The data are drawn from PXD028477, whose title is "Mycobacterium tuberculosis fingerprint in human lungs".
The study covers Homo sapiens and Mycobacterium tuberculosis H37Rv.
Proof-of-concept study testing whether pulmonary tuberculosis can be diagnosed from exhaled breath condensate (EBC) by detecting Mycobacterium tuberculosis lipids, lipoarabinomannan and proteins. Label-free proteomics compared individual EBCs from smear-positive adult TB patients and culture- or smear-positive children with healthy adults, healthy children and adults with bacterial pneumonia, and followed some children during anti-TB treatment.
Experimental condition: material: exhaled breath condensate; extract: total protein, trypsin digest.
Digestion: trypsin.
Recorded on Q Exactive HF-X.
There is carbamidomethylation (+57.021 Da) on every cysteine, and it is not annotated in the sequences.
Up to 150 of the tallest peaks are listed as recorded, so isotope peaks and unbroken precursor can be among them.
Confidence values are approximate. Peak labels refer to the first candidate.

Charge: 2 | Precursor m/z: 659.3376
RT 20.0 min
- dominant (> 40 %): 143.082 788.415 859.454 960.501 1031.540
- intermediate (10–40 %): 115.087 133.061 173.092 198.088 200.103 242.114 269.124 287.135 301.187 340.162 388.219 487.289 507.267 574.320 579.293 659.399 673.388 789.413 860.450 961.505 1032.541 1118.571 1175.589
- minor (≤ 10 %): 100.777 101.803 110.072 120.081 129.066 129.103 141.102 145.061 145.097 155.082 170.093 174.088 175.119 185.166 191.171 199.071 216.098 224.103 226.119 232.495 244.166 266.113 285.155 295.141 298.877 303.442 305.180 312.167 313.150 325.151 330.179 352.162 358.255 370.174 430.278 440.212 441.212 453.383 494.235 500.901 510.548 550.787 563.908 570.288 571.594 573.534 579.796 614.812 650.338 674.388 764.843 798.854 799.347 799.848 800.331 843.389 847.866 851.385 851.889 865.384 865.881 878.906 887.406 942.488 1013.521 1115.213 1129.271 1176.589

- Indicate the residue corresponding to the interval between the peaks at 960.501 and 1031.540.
  The match is alanine (A): gap 71.039, residue mass 71.037.

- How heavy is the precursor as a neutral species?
  That works out to 1316.661 Da: (m/z − 1.00728) × 2.

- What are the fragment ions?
  244.166 y2
301.187 y3
388.219 y4
487.289 y5
574.320 y6
673.388 y7
788.415 y8
859.454 y9
960.501 y10
1031.540 y11
1118.571 y12
1175.589 y13
143.082 b2
200.103 b3
287.135 b4
129.103 y1-H2O
942.488 y10-H2O
1013.521 y11-H2O
507.267 y11-H2O^2
550.787 y12-H2O^2
579.293 y13-H2O^2
614.812 y14-H2O^2
269.124 b4-H2O
340.162 b5-H2O
441.212 b6-H2O
115.087 a2
129.066 int(AG)
145.061 int(GS)
145.097 int(AT-CO)
155.082 int(GP)
173.092 int(AT)
198.088 int(AGS-H2O)
216.098 int(AGS)
224.103 int(SGP-H2O)
242.114 int(SGP)
579.796 y13-H2O^2 M+1
674.388 y7 M+1
789.413 y8 M+1
860.450 y9 M+1
961.505 y10 M+1
1032.541 y11 M+1
1176.589 y13 M+1

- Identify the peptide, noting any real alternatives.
  AAGSATADVSVSGPK
Certainty: almost certain